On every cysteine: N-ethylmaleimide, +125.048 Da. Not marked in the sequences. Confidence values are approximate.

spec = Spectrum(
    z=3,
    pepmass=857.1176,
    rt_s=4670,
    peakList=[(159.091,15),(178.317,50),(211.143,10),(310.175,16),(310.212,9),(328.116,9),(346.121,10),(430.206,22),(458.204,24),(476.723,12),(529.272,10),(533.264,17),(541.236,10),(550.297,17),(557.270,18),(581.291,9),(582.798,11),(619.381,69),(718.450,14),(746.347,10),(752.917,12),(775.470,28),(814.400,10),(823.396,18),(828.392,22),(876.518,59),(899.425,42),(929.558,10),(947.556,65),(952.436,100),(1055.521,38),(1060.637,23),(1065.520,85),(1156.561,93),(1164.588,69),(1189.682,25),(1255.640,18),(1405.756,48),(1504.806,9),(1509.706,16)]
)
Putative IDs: {"HLEGLSGEEIVN(+0.98)TELATGVPIVYK": 0.95}
Cleavages seen: 13 of 23
Measured neutral mass: 2568.331 Da
Marked peaks: y2+ 310.175; y5+ 619.381; y6+ 718.450; y7+ 775.470; y8+ 876.518; y9+ 947.556; y10+ 1060.637; y11+ 1189.682; y13+ 1405.756; y14++ 752.917; b5+ 550.297; b8+ 823.396; b9+ 952.436; b9++ 476.723; b10+ 1065.520; b10++ 533.264; b11+ 1164.588; b11++ 582.798; b14+ 1509.706; b14-H2O++ 746.347; int(PI) 211.143; int(VPI) 310.212

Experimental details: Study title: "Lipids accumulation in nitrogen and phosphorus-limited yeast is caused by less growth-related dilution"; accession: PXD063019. Species listed for the study: Yarrowia lipolytica and Rhodotorula toruloides. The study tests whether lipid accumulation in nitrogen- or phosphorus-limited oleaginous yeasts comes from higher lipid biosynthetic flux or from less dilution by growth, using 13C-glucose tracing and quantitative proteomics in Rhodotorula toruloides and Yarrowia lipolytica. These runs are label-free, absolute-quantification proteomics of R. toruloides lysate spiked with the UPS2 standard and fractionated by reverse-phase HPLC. The sample: strain: IFO0880; material: cells; method: label-free data-dependent acquisition, Orbitrap Fusion Lumos. The peptides come from proteins digested with trypsin. Fragmentation | HCD.